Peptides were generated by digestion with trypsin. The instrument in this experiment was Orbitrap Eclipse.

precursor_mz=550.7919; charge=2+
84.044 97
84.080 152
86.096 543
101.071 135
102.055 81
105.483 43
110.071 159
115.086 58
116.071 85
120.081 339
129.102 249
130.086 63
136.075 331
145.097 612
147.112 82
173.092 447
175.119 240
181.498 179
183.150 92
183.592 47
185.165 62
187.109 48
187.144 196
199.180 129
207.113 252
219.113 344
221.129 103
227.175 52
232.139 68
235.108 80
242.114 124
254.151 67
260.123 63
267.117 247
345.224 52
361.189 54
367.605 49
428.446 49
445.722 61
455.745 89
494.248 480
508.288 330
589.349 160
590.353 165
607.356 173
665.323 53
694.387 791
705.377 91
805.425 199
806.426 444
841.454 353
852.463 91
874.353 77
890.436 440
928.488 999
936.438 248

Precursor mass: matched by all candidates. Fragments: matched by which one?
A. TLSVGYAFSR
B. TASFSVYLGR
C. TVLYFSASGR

B fits best. Compare the matched b and y ions: 1 for A, 10 for B and 2 for C.

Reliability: firm, 99%
Annotated peaks: 175.119: y1+; 232.139: y2+; 345.224: y3+; 508.288: y4+; 607.356: y5+; 694.387: y6+; 841.454: y7+; 928.488: y8+; 173.092: b2+; 260.123: b3+; 455.745: y8-H2O++; 242.114: b3-H2O+; 145.097: a2+; 187.109: internal-SV; 207.113: internal-SF-CO; 235.108: internal-SF; 86.096: immonium L/I; 120.081: immonium F; 136.075: immonium Y